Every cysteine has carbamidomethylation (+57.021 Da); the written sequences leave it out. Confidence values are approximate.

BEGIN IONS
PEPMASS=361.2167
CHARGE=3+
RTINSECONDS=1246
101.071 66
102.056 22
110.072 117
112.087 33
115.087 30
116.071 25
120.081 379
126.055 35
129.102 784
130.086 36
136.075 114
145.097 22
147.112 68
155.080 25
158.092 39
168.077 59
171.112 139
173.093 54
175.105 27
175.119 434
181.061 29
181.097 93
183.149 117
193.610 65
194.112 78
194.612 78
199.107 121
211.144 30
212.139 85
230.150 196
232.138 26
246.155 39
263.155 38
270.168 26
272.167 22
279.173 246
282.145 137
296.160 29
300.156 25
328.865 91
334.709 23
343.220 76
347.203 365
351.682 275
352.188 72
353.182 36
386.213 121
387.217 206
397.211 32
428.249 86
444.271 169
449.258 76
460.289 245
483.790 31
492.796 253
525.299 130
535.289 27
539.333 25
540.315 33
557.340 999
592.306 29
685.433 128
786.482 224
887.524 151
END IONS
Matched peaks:
ion	m/z
y1 +R	175.119
y2 +A	246.155
y3 +T	347.203
y4 +L	460.289
y5 +P	557.340
y5^2	279.173
y6 +K	685.433
y6^2	343.220
y7 +T	786.482
y8 +T	887.524
y8^2	444.271
y9^2 +P	492.796
y9^3	328.865
b3 +PPT	296.160
b4 +T	397.211
b5 +K	525.299
b5^2	263.155
y1-NH3	158.092
y5-H2O	539.333
y5-NH3	540.315
y5-H2O^2	270.168
y6-NH3^2	334.709
y9-H2O^2	483.790
internal TA-CO	145.097
internal TA-H2O	155.080
internal PT-CO	171.112
internal TA	173.093
internal PT-H2O	181.097
internal PL-CO	183.149
internal PT	199.107
internal PL	211.144
internal TK-H2O	212.139
internal TK	230.150
internal PTT-H2O	282.145
internal PTT	300.156
internal PTTK	428.249
immonium R-NH3	112.087
Proposed sequence: PPTTKPLTAR
Match confidence: 99%
PTMs: none
Chemical formula: C48H84N14O14
Theoretical neutral mass: 1080.6291 Da
Precursor error: -0.8 ppm
Bond coverage: 9 of 9
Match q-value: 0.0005
Species: Homo sapiens
Specificity: one end was not made by the enzyme

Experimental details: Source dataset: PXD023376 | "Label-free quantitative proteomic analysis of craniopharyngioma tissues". Sample from Homo sapiens. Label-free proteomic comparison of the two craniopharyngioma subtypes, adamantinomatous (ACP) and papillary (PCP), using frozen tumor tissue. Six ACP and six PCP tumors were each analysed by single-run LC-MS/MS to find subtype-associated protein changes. The sample: material: tumor tissue; clinical group: papillary craniopharyngioma. For digestion, trypsin was used. Acquisition: HCD on Q Exactive Plus.